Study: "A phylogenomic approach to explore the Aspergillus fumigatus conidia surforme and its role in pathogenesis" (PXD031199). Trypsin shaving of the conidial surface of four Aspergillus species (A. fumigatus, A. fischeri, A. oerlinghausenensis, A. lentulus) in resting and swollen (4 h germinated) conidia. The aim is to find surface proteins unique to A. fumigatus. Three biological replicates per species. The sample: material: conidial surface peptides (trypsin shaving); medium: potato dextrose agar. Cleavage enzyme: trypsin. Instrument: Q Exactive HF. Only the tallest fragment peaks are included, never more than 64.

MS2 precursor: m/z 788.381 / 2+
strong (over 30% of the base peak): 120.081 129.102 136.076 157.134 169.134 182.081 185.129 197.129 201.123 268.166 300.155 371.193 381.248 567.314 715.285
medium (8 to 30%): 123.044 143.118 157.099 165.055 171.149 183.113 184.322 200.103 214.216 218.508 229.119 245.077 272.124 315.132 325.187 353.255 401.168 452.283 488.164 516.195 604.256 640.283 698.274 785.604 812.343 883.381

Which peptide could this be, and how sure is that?
VGDEDAQPVALADIY 0.99

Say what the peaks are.
* 129.102 = a2
* 136.076 = imm(Y)
* 157.099 = b2
* 182.081 = y1
* 268.166 = internal PVA
* 272.124 = b3
* 300.155 = internal LAD
* 315.132 = internal DAQ
* 325.187 = internal QPV
* 371.193 = internal ALAD
* 381.248 = internal PVAL
* 401.168 = b4
* 516.195 = b5
* 567.314 = internal PVALAD
* 698.274 = b7-NH3
* 715.285 = b7
* 812.343 = b8

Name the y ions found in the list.
y1.

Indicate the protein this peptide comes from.
SnoaL-like domain-containing protein (NFIA_106720, A1CX32, Neosartorya fischeri), residues 124 to 138.

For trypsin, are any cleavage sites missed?
No.